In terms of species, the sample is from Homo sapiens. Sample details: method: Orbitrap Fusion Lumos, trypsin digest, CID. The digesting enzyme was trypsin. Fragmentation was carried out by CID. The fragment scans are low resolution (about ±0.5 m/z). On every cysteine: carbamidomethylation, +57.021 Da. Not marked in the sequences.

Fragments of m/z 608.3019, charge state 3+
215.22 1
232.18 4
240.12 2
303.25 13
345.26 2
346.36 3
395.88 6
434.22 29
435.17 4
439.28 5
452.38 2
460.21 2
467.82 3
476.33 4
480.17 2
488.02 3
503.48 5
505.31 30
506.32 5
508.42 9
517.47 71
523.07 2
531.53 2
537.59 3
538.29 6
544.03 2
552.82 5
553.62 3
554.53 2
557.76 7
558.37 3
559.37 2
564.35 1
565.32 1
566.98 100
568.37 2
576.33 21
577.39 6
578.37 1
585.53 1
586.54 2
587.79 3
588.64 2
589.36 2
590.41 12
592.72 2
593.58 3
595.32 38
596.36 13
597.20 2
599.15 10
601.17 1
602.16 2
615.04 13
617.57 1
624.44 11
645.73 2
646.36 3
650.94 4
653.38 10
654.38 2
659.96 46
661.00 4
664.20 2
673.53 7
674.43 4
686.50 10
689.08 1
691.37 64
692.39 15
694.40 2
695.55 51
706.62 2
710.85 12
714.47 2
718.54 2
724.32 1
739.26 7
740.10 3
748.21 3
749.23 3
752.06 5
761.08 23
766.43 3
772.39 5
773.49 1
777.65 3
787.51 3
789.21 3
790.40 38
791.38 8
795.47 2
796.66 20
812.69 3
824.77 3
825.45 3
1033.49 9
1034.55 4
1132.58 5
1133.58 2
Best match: RDWHGVPGQVDAAMAGR - good
Modifications: none
Elemental formula: C77H119N27O23S
Calculated mass: 1821.8693 Da
Mass error: +8.0 ppm
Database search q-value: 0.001
Species: Homo sapiens
Observed mass: 1821.884 Da
Cleavage: one end was not made by the enzyme
Order taken from the database: R1-H4, G5-Q9, G16-R17
Identified fragments:
y2	232.18
y3	303.25
y8^2	395.88
y4	434.22
y4 iso1	435.17
y5	505.31
y5 iso1	506.32
b9-H2O^2	508.42
b9^2	517.47
b10^2	566.98
y6	576.33
b4	595.32
b4 iso1	596.36
y13^2	615.04
b11^2	624.44
b12^2	659.96
b13-H2O^2	686.50
y7	691.37
y7 iso1	692.39
b13^2	695.55
b14^2	761.08
y8-H2O	772.39
y8-H2O iso1	773.49
y8	790.40
y8 iso1	791.38
b15^2	796.66
b9	1033.49
b9 iso1	1034.55
b10	1132.58
b10 iso1	1133.58